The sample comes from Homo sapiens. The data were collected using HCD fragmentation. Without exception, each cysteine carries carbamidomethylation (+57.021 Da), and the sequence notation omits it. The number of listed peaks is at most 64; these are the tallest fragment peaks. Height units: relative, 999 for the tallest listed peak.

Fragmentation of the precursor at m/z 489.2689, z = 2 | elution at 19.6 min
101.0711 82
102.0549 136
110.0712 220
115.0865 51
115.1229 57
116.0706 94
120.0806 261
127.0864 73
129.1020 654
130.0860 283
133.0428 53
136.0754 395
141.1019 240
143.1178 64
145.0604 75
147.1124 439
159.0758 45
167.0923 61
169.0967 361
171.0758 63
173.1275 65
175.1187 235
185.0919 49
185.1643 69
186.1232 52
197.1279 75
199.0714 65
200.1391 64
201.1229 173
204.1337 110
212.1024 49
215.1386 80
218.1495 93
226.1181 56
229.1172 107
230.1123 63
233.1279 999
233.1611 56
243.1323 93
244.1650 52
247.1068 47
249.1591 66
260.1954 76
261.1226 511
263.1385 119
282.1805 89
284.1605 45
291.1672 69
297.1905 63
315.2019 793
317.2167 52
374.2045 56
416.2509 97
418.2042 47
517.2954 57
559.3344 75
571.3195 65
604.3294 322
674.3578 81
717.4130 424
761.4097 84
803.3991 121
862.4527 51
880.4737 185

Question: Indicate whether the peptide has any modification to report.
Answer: No, nothing to report.

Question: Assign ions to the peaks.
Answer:
y1 147.1124
y2 218.1495
y3 315.2019
y4 416.2509
y5 517.2954
y6 604.3294
y7 717.4130
y8 880.4737
b2 261.1226
b3 374.2045
y1-18 129.1020
y1-17 130.0860
y2-18 200.1391
y2-17 201.1229
y3-18 297.1905
a2 233.1279
internal PA-28 141.1019
internal PA 169.0967
imm(Y) 136.0754

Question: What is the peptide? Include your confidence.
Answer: PYISTTPAK, almost certain

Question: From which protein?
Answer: Integrin beta-1 (ITGB1, P05556), residues 194 to 202.

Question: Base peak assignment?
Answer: The ion observed at m/z 233.1279 is a2. It represents the first 2 residues (PY), charge 1+, minus CO.

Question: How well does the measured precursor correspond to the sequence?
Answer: Computed m/z 489.2687, giving +0.3 ppm error.

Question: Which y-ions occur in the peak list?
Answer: y1, y2, y3, y4, y5, y6, y7 and y8.